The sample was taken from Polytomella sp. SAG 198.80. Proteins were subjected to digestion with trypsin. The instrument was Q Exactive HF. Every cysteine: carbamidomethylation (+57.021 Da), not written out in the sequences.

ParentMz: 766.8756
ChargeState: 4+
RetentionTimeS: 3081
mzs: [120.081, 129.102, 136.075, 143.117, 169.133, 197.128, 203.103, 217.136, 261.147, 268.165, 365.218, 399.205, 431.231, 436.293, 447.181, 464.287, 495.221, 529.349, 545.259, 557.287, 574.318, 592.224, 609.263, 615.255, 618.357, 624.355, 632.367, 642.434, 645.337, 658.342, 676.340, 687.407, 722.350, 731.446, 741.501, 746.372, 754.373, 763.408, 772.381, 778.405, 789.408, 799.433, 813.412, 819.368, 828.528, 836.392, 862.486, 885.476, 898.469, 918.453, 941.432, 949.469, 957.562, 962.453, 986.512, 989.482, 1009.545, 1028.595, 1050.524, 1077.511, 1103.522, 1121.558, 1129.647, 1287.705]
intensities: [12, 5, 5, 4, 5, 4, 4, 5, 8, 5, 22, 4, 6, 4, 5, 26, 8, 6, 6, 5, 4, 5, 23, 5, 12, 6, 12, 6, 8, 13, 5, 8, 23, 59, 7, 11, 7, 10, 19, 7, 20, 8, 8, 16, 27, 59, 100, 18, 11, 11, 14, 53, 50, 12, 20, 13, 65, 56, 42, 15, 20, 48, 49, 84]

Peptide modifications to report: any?
Yes, specifically oxidation on M18 and oxidation on M27.

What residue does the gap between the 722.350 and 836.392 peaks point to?
The separation is 114.042, consistent with asparagine (N) at residue mass 114.043.

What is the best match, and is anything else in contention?
VPPAVPGIMFLSGGQSEM(ox)EATLNLNSM(ox)NK
P(correct): 0.98
Alternatives: none

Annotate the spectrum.
862.486 b9
1009.545 b10
836.392 y7
731.446 b8
949.469 y8
1121.558 y10
1050.524 y9
464.287 b5
722.350 y6
609.263 y5
365.218 b4
885.476 y8-CH4SO
819.368 y7-NH3
120.081 immonium F
618.357 b7
495.221 y4
169.133 a2
268.165 PAV internal
129.102 y1-H2O
399.205 PGIM internal
197.128 b2
436.293 a5

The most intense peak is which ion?
It is b9 at m/z 862.486: the first 9 residues (VPPAVPGIM), charge 1+.